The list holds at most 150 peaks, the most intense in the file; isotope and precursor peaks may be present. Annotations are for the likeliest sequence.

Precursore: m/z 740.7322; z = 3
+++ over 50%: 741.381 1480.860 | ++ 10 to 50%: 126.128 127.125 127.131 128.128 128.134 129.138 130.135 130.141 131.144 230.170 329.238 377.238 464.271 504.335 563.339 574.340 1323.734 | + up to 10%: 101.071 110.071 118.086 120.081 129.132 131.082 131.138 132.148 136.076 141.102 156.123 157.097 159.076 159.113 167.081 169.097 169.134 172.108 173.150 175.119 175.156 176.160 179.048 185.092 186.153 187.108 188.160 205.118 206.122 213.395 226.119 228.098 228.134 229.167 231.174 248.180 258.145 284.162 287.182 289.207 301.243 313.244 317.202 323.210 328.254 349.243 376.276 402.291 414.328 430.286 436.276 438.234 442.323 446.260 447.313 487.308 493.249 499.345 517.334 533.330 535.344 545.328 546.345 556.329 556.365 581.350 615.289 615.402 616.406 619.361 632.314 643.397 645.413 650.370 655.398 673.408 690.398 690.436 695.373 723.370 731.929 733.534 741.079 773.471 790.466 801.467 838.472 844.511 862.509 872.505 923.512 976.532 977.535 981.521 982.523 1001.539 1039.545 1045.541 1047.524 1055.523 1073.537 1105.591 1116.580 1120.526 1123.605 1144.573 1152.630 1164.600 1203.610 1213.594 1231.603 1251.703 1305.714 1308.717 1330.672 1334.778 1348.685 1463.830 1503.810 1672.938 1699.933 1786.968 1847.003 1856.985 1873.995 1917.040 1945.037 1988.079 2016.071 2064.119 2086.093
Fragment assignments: 118.086 [y1 +V]; 205.118 [y2 +S]; 1001.539 [y11]; 1164.600 [y12 +Y]; 1348.685 [y14 +PS]; 317.202 [b1 +(tmt)-S]; 430.286 [b2 +L]; 487.308 [b3 +G]; 574.340 [b4 +S]; 673.408 [b5 +V]; 801.467 [b6 +Q]; 872.505 [b7 +A]; 1503.810 [b13]; 1699.933 [b15 +PV]; 1786.968 [b16 +S]; 1873.995 [b17 +S]; 1945.037 [b18 +A]; 2016.071 [b19 +A]; 187.108 [y2-H2O]; 258.145 [y3-H2O]; 556.329 [b4-H2O]; 655.398 [b5-H2O]; 1330.672 [b12-NH3]; 1856.985 [b17-NH3]; 2086.093 [b20-NH3]; 289.207 [a1]; 402.291 [a2]; 546.345 [a4]; 645.413 [a5]; 773.471 [a6]; 844.511 [a7]; 1917.040 [a18]; 1988.079 [a19]; 284.162 [int(PVS)]; 632.314 [int(PSYGAR)]; 101.071 [Q immonium]; 136.076 [Y immonium]; 230.170 [whole tag]; 126.128 [reporter ion]; 127.125 [reporter ion]; 127.131 [reporter ion]; 128.128 [reporter ion]; 128.134 [reporter ion]; 129.132 [reporter ion]; 129.138 [reporter ion]; 130.135 [reporter ion]; 130.141 [reporter ion]; 131.138 [reporter ion]; 131.144 [reporter ion]; 132.148 [reporter ion iso1]; 206.122 [y2 iso1]; 231.174 [whole tag iso1]
Call: (tmt)-SLGSVQAPSYGARPVSSAASV - high
Modifications: a TMT 6/10/11-plex tag on the N-terminus
Elemental formula: C93[13C]4H159N26[15N]O32
Theoretical neutral mass: 2219.1749 Da
Precursor mass error: -0.1 ppm
Matched intensity: 43%
Cleavages seen: 16 of 20
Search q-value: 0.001
Source protein: Keratin, type I cytoskeletal 18 (KRT18, P05783)
Location: 15-35
Neutral mass: 2219.175 Da
Termini: one end was not made by the enzyme

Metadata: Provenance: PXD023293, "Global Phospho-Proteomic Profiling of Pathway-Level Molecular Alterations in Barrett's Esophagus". The sample analysed here came from Homo sapiens. The sample: material: esophageal biopsy; multiplexed: Barrett's esophagus, paired adjacent normal and non-Barrett's control biopsies. The protease used was trypsin. Data were collected on Q Exactive HF-X. Charge deconvolution was applied to those fragments whose charge was readable.